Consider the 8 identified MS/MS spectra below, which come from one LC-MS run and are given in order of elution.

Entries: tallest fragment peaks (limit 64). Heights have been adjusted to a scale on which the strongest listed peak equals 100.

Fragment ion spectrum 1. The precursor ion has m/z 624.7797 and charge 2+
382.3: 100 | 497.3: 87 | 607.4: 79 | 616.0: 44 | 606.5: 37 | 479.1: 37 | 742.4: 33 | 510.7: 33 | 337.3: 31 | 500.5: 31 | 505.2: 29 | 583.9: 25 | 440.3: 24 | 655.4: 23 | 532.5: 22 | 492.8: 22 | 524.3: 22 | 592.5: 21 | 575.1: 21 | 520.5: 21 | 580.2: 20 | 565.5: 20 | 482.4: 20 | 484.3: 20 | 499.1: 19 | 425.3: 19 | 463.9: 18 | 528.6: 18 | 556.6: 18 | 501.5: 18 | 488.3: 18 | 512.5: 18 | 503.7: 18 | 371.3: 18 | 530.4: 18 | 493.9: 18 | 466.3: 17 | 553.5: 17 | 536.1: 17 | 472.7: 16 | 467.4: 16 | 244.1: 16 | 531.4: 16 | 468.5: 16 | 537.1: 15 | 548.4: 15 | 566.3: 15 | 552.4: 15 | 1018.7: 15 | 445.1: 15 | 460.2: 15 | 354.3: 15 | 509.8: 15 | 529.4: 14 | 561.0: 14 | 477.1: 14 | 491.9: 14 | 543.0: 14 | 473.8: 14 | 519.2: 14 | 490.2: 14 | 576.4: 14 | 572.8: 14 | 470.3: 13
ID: ETEM[+15.9949]SGNIHSK [confident]
Theoretical neutral mass: 1247.5452 Da
Matched intensity: 13%
Neutral mass: 1247.545 Da
Stretches of unproven order: E1-T2, E3-M4, G6-N7, H9-K11
Marked peaks: y3 at 371.3 | y4-H2O at 466.3 | y4 at 484.3 | y9(2+) at 509.8 | parent-H2O(2+) at 616.0 | y6 at 655.4 | y7 at 742.4 | y9 at 1018.7

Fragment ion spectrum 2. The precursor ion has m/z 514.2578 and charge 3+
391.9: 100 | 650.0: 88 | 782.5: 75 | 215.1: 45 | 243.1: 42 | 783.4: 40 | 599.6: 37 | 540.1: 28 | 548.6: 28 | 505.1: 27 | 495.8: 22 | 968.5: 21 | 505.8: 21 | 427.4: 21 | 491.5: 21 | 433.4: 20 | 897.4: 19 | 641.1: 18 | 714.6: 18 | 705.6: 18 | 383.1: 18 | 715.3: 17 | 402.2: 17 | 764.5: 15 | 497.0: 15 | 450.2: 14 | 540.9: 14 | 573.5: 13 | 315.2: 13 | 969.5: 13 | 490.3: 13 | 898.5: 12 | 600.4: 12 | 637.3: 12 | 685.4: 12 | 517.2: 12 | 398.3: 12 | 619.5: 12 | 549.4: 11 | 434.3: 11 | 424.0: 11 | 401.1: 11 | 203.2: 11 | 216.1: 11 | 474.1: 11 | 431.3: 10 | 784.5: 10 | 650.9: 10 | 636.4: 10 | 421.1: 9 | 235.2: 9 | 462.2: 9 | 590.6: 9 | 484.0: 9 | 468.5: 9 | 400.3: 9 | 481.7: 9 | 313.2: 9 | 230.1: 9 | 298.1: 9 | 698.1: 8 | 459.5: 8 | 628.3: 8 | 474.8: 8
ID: IETTQADPHDGTKK [confident]
Theoretical neutral mass: 1539.7529 Da
Matched intensity: 46%
Neutral mass: 1539.752 Da
Stretches of unproven order: T4-Q5, H9-D10, G11-K13
Marked peaks: a2 at 215.1 | b2 at 243.1 | y7(2+) at 391.9 | y4 at 433.4 | y11(2+) at 599.6 | y12(2+) at 650.0 | y6 at 685.4 | b13(2+) at 698.1 | y13(2+) at 714.6 | y7 at 782.5 | y7 M+1 at 783.4 | y8 at 897.4 | y8 M+1 at 898.5 | y9 at 968.5 | y9 M+1 at 969.5

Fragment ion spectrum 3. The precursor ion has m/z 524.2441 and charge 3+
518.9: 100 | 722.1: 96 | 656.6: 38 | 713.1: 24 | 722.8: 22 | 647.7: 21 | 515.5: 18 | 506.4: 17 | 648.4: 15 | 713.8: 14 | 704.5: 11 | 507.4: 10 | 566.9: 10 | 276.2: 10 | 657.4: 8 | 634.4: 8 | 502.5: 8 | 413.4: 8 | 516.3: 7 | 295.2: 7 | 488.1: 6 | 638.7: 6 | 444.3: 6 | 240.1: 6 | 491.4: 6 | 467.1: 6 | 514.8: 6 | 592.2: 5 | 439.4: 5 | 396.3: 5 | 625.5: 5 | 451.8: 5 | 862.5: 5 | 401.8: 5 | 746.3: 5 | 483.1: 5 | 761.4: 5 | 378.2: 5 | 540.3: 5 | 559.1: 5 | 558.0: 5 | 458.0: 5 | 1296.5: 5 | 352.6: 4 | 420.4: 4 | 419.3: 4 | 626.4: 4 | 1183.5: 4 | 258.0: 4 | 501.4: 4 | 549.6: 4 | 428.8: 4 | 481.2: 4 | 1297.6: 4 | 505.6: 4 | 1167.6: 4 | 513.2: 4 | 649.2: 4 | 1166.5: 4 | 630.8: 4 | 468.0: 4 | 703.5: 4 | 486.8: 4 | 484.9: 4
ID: KMQENDRETYEK [confident]
Theoretical neutral mass: 1569.7093 Da
Matched intensity: 35%
Neutral mass: 1569.710 Da
Stretches of unproven order: E4-D6, E11-K12
Marked peaks: y2 at 276.2 | y6(2+) at 413.4 | y3 at 439.4 | b7(2+) at 451.8 | y4 at 540.3 | b9(2+) at 566.9 | y9(2+) at 592.2 | b10(2+) at 648.4 | y10(2+) at 656.6 | b11(2+) or y11-H2O(2+) at 713.1 | y11(2+) at 722.1 | b6 at 746.3 | y9 at 1183.5

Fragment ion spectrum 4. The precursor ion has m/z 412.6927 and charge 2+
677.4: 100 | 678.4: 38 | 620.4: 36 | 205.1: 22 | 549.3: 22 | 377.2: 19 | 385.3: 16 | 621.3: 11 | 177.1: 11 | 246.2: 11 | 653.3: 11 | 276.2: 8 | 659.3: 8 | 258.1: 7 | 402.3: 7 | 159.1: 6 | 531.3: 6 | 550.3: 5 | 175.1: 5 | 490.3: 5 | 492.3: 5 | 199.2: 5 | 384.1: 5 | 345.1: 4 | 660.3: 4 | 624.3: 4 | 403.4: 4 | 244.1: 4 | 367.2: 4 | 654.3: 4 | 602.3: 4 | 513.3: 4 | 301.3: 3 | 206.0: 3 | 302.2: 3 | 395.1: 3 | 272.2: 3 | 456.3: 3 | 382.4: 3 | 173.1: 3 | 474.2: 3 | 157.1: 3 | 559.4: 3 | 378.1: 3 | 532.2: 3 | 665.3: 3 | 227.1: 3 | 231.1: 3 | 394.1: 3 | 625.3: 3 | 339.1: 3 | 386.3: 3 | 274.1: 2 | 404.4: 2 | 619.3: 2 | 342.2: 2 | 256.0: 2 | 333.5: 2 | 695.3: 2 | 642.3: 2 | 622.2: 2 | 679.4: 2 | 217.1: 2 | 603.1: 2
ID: FGAGDTEK [confident]
Theoretical neutral mass: 823.3712 Da
Matched intensity: 51%
Neutral mass: 823.371 Da
Stretches of unproven order: A3-G4, T6-K8
Marked peaks: a2 at 177.1 | b2 at 205.1 | b3 or y2 at 276.2 | y3 at 377.2 | y3 M+1 at 378.1 | y4-H2O at 474.2 | y4 at 492.3 | y5 or b6 at 549.3 | y6-H2O at 602.3 | y6 at 620.4 | y6 M+1 at 621.3 | y7-H2O at 659.3 | y7 at 677.4

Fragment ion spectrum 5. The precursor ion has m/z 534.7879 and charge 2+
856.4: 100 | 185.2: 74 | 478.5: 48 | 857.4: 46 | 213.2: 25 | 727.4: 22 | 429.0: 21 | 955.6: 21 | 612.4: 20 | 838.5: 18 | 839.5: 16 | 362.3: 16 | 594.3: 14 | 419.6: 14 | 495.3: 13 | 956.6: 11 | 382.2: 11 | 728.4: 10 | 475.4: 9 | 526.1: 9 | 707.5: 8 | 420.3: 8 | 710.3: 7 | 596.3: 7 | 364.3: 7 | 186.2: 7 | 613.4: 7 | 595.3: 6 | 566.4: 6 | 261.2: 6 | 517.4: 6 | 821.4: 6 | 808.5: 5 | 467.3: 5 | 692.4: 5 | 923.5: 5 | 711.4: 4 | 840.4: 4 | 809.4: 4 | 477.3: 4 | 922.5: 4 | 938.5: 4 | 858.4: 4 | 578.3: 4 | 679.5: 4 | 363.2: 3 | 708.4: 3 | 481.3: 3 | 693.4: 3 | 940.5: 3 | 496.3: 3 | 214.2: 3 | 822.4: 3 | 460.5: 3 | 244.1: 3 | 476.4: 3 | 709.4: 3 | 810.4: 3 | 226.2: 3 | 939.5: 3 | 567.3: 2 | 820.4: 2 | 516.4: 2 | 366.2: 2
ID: LVEDHITNK [confident]
Theoretical neutral mass: 1067.5611 Da
Matched intensity: 75%
Neutral mass: 1067.561 Da
Stretches of unproven order: none
Marked peaks: a2 at 185.2 | b2 at 213.2 | y2 at 261.2 | y3 at 362.3 | y3 M+1 at 363.2 | y6(2+) at 364.3 | y7(2+) at 429.0 | y4 at 475.4 | y4 M+1 at 476.4 | y8(2+) at 478.5 | parent-H2O(2+) at 526.1 | a5 at 566.4 | b5 at 594.3 | y5 at 612.4 | y5 M+1 at 613.4 | a6 at 679.5 | b6 at 707.5 | b6 M+1 at 708.4 | y6 at 727.4 | y6 M+1 at 728.4 | b7 at 808.5 | y7-H2O at 838.5 | y7 at 856.4 | y7 M+1 at 857.4 | b8 at 922.5 | y8-NH3 at 938.5 | y8-NH3 M+1 at 939.5 | y8 at 955.6 | y8 M+1 at 956.6

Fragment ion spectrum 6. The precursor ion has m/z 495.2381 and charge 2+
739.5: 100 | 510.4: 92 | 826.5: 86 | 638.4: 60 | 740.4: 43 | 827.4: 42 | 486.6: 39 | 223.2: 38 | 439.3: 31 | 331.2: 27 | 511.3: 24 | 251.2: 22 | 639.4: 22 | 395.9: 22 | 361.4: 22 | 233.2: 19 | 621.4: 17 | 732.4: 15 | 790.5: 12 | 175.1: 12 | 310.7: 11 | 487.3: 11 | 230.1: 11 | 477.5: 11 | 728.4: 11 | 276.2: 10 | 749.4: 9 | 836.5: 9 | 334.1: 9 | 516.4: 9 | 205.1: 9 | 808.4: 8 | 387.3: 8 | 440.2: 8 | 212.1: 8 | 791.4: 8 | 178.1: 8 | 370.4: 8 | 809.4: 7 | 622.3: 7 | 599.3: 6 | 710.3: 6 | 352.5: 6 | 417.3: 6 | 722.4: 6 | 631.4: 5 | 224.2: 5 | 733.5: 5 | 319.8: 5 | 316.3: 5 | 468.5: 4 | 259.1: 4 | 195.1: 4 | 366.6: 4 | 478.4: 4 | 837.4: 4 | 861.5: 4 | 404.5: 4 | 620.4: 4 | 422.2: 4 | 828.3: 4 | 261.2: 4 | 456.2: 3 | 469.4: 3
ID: YSTQAYTR [confident]
Theoretical neutral mass: 988.4614 Da
Matched intensity: 71%
Neutral mass: 988.462 Da
Stretches of unproven order: none
Marked peaks: y1 at 175.1 | a2 at 223.2 | b2-H2O at 233.2 | b2 at 251.2 | y2 at 276.2 | y5(2+) at 319.8 | b3-H2O at 334.1 | y6-H2O(2+) at 361.4 | y6(2+) at 370.4 | y3-NH3 at 422.2 | y3 at 439.3 | y3 M+1 at 440.2 | parent-H2O(2+) at 486.6 | y4 at 510.4 | y4 M+1 at 511.3 | y5-H2O at 620.4 | y5-NH3 at 621.4 | y5-NH3 M+1 at 622.3 | y5 at 638.4 | y5 M+1 at 639.4 | y6-NH3 at 722.4 | y6 at 739.5 | y6 M+1 at 740.4 | y7-H2O at 808.4 | y7 at 826.5 | y7 M+1 at 827.4

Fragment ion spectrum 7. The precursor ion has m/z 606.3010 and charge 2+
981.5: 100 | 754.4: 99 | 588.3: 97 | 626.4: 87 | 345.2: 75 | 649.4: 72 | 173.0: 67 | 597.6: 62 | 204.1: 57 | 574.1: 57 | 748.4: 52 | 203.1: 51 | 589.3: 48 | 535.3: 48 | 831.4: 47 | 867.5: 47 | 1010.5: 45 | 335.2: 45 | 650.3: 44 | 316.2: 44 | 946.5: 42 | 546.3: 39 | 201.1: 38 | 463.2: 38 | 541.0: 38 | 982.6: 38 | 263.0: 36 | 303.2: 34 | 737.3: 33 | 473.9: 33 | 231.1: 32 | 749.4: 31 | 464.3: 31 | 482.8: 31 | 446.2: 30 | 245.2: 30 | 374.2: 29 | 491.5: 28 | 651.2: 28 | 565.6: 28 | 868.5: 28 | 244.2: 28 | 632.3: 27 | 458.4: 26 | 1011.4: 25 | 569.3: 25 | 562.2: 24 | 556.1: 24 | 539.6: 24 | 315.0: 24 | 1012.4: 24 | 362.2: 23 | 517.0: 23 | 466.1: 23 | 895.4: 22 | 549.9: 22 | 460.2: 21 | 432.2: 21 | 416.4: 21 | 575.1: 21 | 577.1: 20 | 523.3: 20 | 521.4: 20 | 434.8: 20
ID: MVNLQGHEQR [confident]
Theoretical neutral mass: 1210.5877 Da
Matched intensity: 32%
Neutral mass: 1210.587 Da
Stretches of unproven order: Q9-R10
Marked peaks: a2 at 203.1 | b2 at 231.1 | y2 at 303.2 | b3 at 345.2 | y3 at 432.2 | b4 at 458.4 | y8(2+) at 491.5 | y9(2+) at 541.0 | y4 at 569.3 | parent-H2O(2+) at 597.6 | y5 at 626.4 | y6 at 754.4 | y7 at 867.5 | y7 M+1 at 868.5 | y8 at 981.5 | y8 M+1 at 982.6

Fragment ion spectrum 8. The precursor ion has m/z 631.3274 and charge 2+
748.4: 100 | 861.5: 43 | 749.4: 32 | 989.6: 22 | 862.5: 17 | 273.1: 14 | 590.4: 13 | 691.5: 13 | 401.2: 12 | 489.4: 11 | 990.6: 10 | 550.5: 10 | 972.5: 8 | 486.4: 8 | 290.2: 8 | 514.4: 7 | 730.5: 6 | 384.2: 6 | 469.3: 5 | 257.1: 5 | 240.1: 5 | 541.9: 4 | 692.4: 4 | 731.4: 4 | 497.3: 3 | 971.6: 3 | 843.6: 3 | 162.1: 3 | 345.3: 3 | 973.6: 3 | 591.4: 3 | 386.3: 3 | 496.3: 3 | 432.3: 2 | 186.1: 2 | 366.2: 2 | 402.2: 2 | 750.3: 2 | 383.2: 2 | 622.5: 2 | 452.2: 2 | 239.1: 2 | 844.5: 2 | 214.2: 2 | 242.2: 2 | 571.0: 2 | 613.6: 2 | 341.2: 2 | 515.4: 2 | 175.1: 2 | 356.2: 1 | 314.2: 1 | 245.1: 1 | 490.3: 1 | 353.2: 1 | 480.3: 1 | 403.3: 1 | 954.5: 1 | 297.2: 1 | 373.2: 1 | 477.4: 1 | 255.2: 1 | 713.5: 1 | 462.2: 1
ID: SGQQLGTTGSGLR [confident]
Theoretical neutral mass: 1260.6422 Da
Matched intensity: 81%
Neutral mass: 1260.640 Da
Stretches of unproven order: S1-Q3, G11-R13
Marked peaks: b3 at 273.1 | y3 at 345.3 | b4-H2O at 383.2 | b4-NH3 at 384.2 | b4 at 401.2 | b4 M+1 at 402.2 | y4 at 432.3 | y5 at 489.4 | y5 M+1 at 490.3 | b5-H2O at 496.3 | b5-NH3 at 497.3 | b5 at 514.4 | b5 M+1 at 515.4 | y11-H2O(2+) at 550.5 | y6 at 590.4 | y6 M+1 at 591.4 | parent-H2O(2+) at 622.5 | y7 at 691.5 | y7 M+1 at 692.4 | y8-H2O at 730.5 | y8 at 748.4 | y8 M+1 at 749.4 | y9-H2O at 843.6 | y9 at 861.5 | y9 M+1 at 862.5 | y10-H2O at 971.6 | y10-NH3 at 972.5 | y10-NH3 M+1 at 973.6 | y10 at 989.6 | y10 M+1 at 990.6

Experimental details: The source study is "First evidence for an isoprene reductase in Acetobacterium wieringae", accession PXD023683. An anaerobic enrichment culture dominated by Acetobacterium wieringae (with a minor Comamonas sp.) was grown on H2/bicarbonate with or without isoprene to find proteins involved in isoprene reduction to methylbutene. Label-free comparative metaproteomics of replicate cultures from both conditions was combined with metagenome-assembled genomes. Sample details: organism: enrichment culture (Acetobacterium wieringae and Comamonas sp.); material: cells; medium: H2/bicarbonate minimal medium; treatment: isoprene; time: 10 days. Proteins were proteolysed with trypsin. Instrument and fragmentation method: Orbitrap Fusion Lumos, HCD. Low-resolution MS/MS; allow 0.5 m/z on fragment masses.